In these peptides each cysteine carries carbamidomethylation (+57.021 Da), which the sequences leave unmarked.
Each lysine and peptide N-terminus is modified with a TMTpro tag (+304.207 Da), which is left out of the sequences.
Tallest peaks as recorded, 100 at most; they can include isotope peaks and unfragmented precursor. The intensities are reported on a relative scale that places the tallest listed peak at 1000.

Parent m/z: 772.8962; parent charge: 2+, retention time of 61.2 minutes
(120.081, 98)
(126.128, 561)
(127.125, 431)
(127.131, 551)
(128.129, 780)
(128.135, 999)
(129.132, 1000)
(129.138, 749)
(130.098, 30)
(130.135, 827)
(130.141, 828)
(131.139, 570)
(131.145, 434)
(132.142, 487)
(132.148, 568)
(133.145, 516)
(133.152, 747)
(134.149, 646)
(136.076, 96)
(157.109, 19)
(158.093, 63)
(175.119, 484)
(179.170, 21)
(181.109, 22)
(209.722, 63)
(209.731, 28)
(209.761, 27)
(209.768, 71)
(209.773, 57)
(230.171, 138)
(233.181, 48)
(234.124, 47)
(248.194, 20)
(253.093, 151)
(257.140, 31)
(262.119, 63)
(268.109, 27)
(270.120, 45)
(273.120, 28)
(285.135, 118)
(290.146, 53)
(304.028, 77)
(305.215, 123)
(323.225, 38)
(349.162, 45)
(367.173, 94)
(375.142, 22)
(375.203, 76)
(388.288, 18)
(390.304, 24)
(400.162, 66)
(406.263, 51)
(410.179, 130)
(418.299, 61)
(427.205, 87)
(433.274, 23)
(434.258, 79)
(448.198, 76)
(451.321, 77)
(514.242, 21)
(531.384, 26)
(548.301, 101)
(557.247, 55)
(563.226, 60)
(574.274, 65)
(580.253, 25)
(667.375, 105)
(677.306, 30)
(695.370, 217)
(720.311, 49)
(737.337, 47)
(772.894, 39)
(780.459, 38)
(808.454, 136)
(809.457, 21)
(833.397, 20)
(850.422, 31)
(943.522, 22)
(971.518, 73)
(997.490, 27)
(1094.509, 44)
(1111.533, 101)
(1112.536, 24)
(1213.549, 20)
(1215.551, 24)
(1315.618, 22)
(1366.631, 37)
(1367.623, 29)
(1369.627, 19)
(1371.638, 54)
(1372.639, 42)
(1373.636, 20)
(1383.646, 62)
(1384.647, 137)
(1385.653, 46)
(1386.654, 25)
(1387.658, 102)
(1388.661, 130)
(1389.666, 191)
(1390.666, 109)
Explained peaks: 120.081 imm(F); 126.128 tag reporter; 127.125 tag reporter; 127.131 tag reporter; 128.129 tag reporter; 128.135 tag reporter; 129.132 tag reporter; 129.138 tag reporter; 130.135 tag reporter; 130.141 tag reporter; 131.139 tag reporter; 131.145 tag reporter; 132.142 tag reporter; 132.148 tag reporter; 133.145 tag reporter; 133.152 tag reporter; 134.149 tag reporter; 136.076 imm(Y); 157.109 y1-H2O; 158.093 y1-NH3; 175.119 y1; 234.124 internal NF-CO; 253.093 internal HD; 257.140 internal FH-CO; 262.119 internal NF; 273.120 y2-NH3; 285.135 internal FH; 290.146 y2; 305.215 tag ion; 375.203 internal NFI; 400.162 internal FHD; 406.263 a1; 410.179 y3-NH3; 427.205 y3; 434.258 b1; 448.198 internal YFH; 548.301 b2; 557.247 y4-NH3; 563.226 internal YFHD; 574.274 y4; 667.375 a3; 695.370 b3; 720.311 y5-NH3; 737.337 y5; 772.894 parent²⁺; 780.459 a4; 808.454 b4; 809.457 b4 13C; 833.397 y6-NH3; 850.422 y6; 943.522 a5; 971.518 b5; 997.490 y7; 1094.509 y8-NH3; 1111.533 y8; 1112.536 y8 13C
Possible identities:
* ENFIYFHDR 0.99
Molecular formula: C66[13C]7H102N16[15N]2O19
Calculated mass: 1543.7744 Da
Bond coverage: 8 of 8
Order not shown by the fragments: none

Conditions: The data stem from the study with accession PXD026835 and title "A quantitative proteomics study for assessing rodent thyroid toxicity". The biological source of the sample is Rattus norvegicus. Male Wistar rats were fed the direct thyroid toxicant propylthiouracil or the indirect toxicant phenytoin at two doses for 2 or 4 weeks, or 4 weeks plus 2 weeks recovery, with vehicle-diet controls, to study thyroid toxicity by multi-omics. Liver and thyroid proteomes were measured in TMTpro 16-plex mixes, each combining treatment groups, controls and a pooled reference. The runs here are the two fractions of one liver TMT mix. Conditions of this sample: strain: Wistar (RjHan:WI), male; material: liver; fraction: 1. Protease: trypsin. Fragmentation was carried out by HCD, with Q Exactive HF as the instrument.